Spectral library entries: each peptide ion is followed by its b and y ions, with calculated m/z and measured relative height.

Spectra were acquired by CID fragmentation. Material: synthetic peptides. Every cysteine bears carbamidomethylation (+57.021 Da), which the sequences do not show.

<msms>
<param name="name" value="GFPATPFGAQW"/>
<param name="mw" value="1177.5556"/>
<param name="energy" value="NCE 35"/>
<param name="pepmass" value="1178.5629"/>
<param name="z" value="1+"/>
<peak_mz>333.156 373.187 404.193 461.214 474.235 571.287 608.283 705.336 718.356 775.377 806.383 846.414 877.420 974.473 1121.542</peak_mz>
<h>2 15 9 7 13 9 9 670 23 21 172 105 2 999 6</h>
<assignment>"y2" "b4" "y3" "y4" "b5" "b6" "y5" "y6" "b7" "b8" "y7" "b9" "y8" "y9" "y10"</assignment>
</msms>

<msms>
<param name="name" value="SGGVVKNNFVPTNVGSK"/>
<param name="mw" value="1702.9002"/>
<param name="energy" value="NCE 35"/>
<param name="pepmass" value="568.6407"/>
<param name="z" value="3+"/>
<peak_mz>202.082 234.145 252.642 291.166 301.151 303.166 321.682 351.693 378.704 390.235 400.219 401.227 452.238 474.761 501.772 504.278 528.314 550.298 588.804 600.822 605.325 642.357 652.852 702.378 702.386 707.378 751.920 756.400 779.405 780.431 801.446 808.941 903.468 948.515 1002.537 1062.558 1099.589 1176.601 1304.696</peak_mz>
<h>2 1 1 2 12 1 1 236 2 2 37 39 223 4 999 16 4 20 1 1 12 1 21 956 956 4 3 7 4 4 57 1 92 1 85 1 1 1 1</h>
<assignment>"b3" "y2" "y5++" "y3" "b4" "y6++" "b7++" "y7++" "b8++" "y4" "b5" "y8++" "b9++" "y9++" "b10++" "y5" "b6" "b11++" "y11++" "b12++" "y6" "b7" "y12++" "y7" "y13++" "b14++" "y14++" "b8" "b16++" "y15++" "y8" "y16++" "b9" "y9" "b10" "y10" "b11" "y11" "y12"</assignment>
</msms>

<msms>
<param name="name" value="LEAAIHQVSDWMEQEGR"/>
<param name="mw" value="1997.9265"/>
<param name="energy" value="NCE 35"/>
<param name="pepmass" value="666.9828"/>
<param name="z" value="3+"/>
<peak_mz>232.140 243.134 245.124 309.646 314.171 318.179 361.183 375.166 382.208 385.208 431.743 468.206 475.259 489.242 498.292 525.719 532.772 569.235 618.284 625.812 635.351 691.332 749.325 751.328 755.853 763.410 807.870 819.883 843.389 862.478 878.907 884.404 912.915 935.404 943.429 949.510 1050.431 1064.537 1137.463 1236.531 1250.616 1364.590 1381.657 1510.699</peak_mz>
<h>59 83 10 14 37 10 96 57 21 16 56 125 35 243 23 46 85 90 613 353 60 229 356 97 127 46 96 124 134 92 999 119 33 121 107 56 56 133 106 12 84 7 28 7</h>
<assignment>"y2" "b2" "y4++" "y5++" "b3" "b6++" "y3" "y6++" "b7++" "b4" "b8++" "y7++" "b9++" "y4" "b5" "y8++" "b10++" "y9++" "y5" "b11++" "b6" "b12++" "y6" "y12++" "b13++" "b7" "y13++" "b14++" "y14++" "b8" "y15++" "b15++" "b16++" "y7" "y16++" "b9" "y8" "b10" "y9" "y10" "b11" "y11" "b12" "b13"</assignment>
</msms>

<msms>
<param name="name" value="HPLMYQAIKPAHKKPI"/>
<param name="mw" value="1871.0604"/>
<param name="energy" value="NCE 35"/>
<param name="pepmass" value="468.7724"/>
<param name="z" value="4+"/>
<peak_mz>179.128 208.139 229.155 231.818 235.119 240.125 243.176 264.169 311.705 321.657 344.562 347.224 348.203 357.250 368.241 385.686 395.750 417.562 421.205 459.798 463.248 477.747 479.243 485.345 505.947 508.962 516.340 541.794 546.657 548.645 551.858 579.008 580.996 615.888 622.404 642.307 693.441 694.369 697.419 758.416 762.940 770.365 790.493 819.482 822.464 841.403 918.588 954.487 1250.671</peak_mz>
<h>2 3 245 2 159 15 64 2 37 58 107 9 78 77 170 99 140 46 126 837 15 13 349 85 77 98 504 100 310 231 999 847 542 259 40 266 18 21 193 19 288 74 196 55 29 39 14 18 8</h>
<assignment>"y3++" "y5+++" "y2" "y6+++" "b2" "b4++" "y4++" "y7+++" "y5++" "b5++" "y9+++" "y6++" "b3" "y3" "y10+++" "b6++" "y7++" "b11+++" "b7++" "y8++" "b12+++" "b8++" "b4" "y4" "b13+++" "y13+++" "y9++" "b9++" "y14+++" "b14+++" "y10++" "y15+++" "b15+++" "y11++" "y5" "b5" "y6" "b12++" "y12++" "b13++" "y13++" "b6" "y7" "y14++" "b14++" "b7" "y8" "b8" "b11"</assignment>
</msms>

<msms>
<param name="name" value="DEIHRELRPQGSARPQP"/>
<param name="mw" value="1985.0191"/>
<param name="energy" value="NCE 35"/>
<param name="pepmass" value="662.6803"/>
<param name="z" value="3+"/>
<peak_mz>244.129 245.077 248.114 249.145 326.164 328.180 341.182 358.161 390.685 420.720 447.227 469.246 495.220 497.283 547.297 568.320 573.804 603.839 637.834 651.321 655.352 666.344 668.360 709.860 712.374 745.379 746.411 780.363 814.940 823.430 840.432 871.482 871.956 893.448 935.985 936.003 937.485 1049.549 1093.586 1146.601 1206.670 1331.682 1418.714 1489.751 1491.814</peak_mz>
<h>8 40 1 2 5 3 48 5 22 15 22 113 62 16 63 43 15 999 52 231 22 28 141 21 168 101 53 566 592 163 54 10 36 34 44 44 443 10 2 1 1 1 1 3 2</h>
<assignment>"y2" "b2" "b4++" "y4++" "b5++" "y6++" "y3" "b3" "b6++" "y8++" "b7++" "y9++" "b4" "y4" "y10++" "y5" "b9++" "y11++" "b10++" "b5" "y6" "b11++" "y12++" "b12++" "y7" "b13++" "y13++" "b6" "y14++" "b14++" "y8" "y15++" "b15++" "b7" "b16++" "y16++" "y9" "b8" "y10" "b9" "y11" "b11" "b12" "b13" "y13"</assignment>
</msms>

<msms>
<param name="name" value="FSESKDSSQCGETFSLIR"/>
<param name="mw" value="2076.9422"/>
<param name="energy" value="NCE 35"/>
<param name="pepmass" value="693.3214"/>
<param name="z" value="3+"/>
<peak_mz>201.147 235.108 288.203 290.142 318.197 364.150 368.721 391.172 401.287 433.243 451.182 461.753 488.319 498.717 541.769 578.732 579.277 605.798 607.243 635.388 671.764 722.288 736.435 750.343 781.336 795.822 839.339 857.907 865.478 868.368 895.881 922.428 922.499 952.423 965.944 996.427 1082.530 1156.458 1210.589 1213.479 1297.620 1342.522 1384.653 1443.569</peak_mz>
<h>6 58 46 14 12 29 29 96 81 51 61 17 381 111 271 192 192 135 84 498 887 330 544 376 88 123 100 277 575 156 98 999 999 50 298 171 165 24 15 18 3 17 4 5</h>
<assignment>"y3++" "b2" "y2" "b5++" "y5++" "b3" "y6++" "b7++" "y3" "y7++" "b4" "y8++" "y4" "b9++" "y9++" "b10++" "b5" "y10++" "b11++" "y5" "b12++" "b13++" "y6" "y13++" "b7" "b14++" "b15++" "y15++" "y7" "b8" "b16++" "y16++" "y8" "b17++" "y17++" "b9" "y9" "b10" "y10" "b11" "y11" "b12" "y12" "b13"</assignment>
</msms>

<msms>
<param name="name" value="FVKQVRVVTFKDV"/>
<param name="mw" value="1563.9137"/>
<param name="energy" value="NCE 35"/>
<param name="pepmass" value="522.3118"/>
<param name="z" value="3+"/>
<peak_mz>181.108 188.123 233.113 247.144 361.208 375.239 379.737 404.234 429.271 478.806 482.285 503.298 508.277 529.329 531.819 595.848 602.864 609.324 659.896 666.911 708.393 709.430 724.425 758.467 807.461 857.536 956.604 963.562 1057.652 1062.631 1204.720</peak_mz>
<h>3 36 182 124 34 22 94 15 758 63 60 55 96 483 46 438 289 80 999 808 34 170 173 14 31 427 76 1 45 7 36</h>
<assignment>"y3++" "b3++" "y2" "b2" "y3" "b3" "b6++" "y7++" "b7++" "b8++" "y8++" "b4" "y4" "b9++" "y9++" "y10++" "b10++" "y5" "y11++" "b11++" "y6" "y12++" "b12++" "b6" "y7" "b7" "b8" "y8" "b9" "y9" "b10"</assignment>
</msms>

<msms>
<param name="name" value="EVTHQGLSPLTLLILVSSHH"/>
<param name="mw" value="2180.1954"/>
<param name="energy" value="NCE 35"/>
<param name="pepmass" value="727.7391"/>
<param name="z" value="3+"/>
<peak_mz>229.118 234.104 234.116 283.638 293.136 298.145 330.166 340.180 380.168 383.198 396.722 426.714 453.264 467.200 467.225 531.783 560.330 566.268 582.306 595.283 638.848 652.305 665.398 679.352 695.390 708.914 751.932 765.389 765.456 792.436 793.967 808.475 852.421 857.996 858.009 901.525 905.520 926.526 949.474 1018.604 1026.584 1062.558 1119.652 1163.605 1232.736 1276.690 1329.789 1389.774 1416.821 1502.858 1586.927 1615.942 1802.042</peak_mz>
<h>9 2 2 12 52 12 34 33 152 21 57 16 39 551 551 57 62 863 230 181 261 349 81 999 379 104 335 153 153 880 651 209 127 391 391 78 364 144 14 85 6 72 62 46 12 79 20 60 5 19 1 3 1</h>
<assignment>"b2" "y4++" "b4++" "y5++" "y2" "b5++" "b3" "y6++" "y3" "b7++" "y7++" "b8++" "y8++" "y4" "b4" "b10++" "y10++" "y5" "b11++" "b5" "b12++" "b6" "y12++" "y6" "b13++" "y13++" "b14++" "b7" "y14++" "y7" "y15++" "b15++" "b8" "y16++" "b16++" "b17++" "y8" "y17++" "b9" "y9" "y19++" "b10" "y10" "b11" "y11" "b12" "y12" "b13" "y13" "b14" "y15" "b15" "b17"</assignment>
</msms>

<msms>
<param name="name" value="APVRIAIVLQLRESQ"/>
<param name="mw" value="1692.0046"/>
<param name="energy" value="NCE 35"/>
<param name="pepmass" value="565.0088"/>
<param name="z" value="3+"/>
<peak_mz>169.097 234.108 260.130 268.166 269.179 304.698 316.672 361.240 363.151 380.701 410.774 424.267 437.243 467.316 486.777 519.252 531.345 537.351 543.319 578.838 587.887 608.388 632.336 635.380 665.938 713.430 721.472 730.459 760.395 762.965 773.975 811.491 820.540 873.479 933.624 972.547 1061.683 1085.631 1156.668 1174.767 1269.753 1459.911</peak_mz>
<h>6 34 9 3 4 13 7 39 31 32 165 24 112 280 35 239 438 111 72 8 169 25 237 7 246 12 93 270 254 61 999 12 129 67 29 9 13 5 1 1 1 1</h>
<assignment>"b2" "y2" "y4++" "b3" "b5++" "b6++" "y5++" "b7++" "y3" "y6++" "b8++" "b4" "y7++" "b9++" "y8++" "y4" "b10++" "b5" "y9++" "y10++" "b11++" "b6" "y5" "y11++" "b12++" "y12++" "b7" "b13++" "y6" "y13++" "b14++" "y14++" "b8" "y7" "b9" "y8" "b10" "y9" "y10" "b11" "y11" "b13"</assignment>
</msms>

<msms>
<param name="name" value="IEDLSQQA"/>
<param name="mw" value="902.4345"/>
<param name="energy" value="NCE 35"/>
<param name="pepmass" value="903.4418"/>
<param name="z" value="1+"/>
<peak_mz>346.172 358.161 433.204 471.245 546.288 558.277 661.315 686.336 790.358 814.394</peak_mz>
<h>58 59 117 62 42 57 127 495 12 999</h>
<assignment>"y3" "b3" "y4" "b4" "y5" "b5" "y6" "b6" "y7" "b7"</assignment>
</msms>

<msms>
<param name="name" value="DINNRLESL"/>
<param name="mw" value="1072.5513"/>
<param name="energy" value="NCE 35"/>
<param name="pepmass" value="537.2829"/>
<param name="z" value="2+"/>
<peak_mz>219.134 229.118 309.184 343.161 348.177 363.698 366.206 423.227 428.220 461.261 471.736 479.769 613.305 617.362 726.389 731.405 845.448 855.432 942.464</peak_mz>
<h>482 91 1 21 74 1 1 87 59 74 451 12 117 31 246 60 322 999 147</h>
<assignment>"y2" "b2" "y5++" "b3" "y3" "b6++" "y6++" "y7++" "b7++" "y4" "b8++" "y8++" "b5" "y5" "b6" "y6" "y7" "b7" "b8"</assignment>
</msms>

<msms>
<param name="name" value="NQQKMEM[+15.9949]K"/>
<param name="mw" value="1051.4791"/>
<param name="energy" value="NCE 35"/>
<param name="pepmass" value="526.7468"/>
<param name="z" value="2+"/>
<peak_mz>243.109 250.135 294.148 371.167 380.176 423.191 469.725 499.262 554.231 630.303 682.326 759.345 810.385 906.381 938.443</peak_mz>
<h>362 12 745 352 41 245 337 671 672 191 513 999 708 261 16</h>
<assignment>"b2" "b4++" "y2" "b3" "b6++" "y3" "y7++" "b4" "y4" "b5" "y5" "b6" "y6" "b7" "y7"</assignment>
</msms>

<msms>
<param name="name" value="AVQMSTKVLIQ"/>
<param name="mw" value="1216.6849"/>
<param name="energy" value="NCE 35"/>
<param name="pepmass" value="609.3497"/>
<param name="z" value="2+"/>
<peak_mz>260.160 299.171 351.231 373.245 423.231 430.212 460.268 472.313 479.773 517.244 524.297 536.315 573.831 600.408 618.292 701.456 746.387 788.488 845.455 919.528 958.539 1047.587 1071.623</peak_mz>
<h>320 113 3 59 11 84 28 107 154 135 422 334 29 553 35 171 82 196 145 171 774 22 999</h>
<assignment>"y2" "b3" "y6++" "y3" "b8++" "b4" "y8++" "y4" "b9++" "b5" "y9++" "b10++" "y10++" "y5" "b6" "y6" "b7" "y7" "b8" "y8" "b9" "y9" "b10"</assignment>
</msms>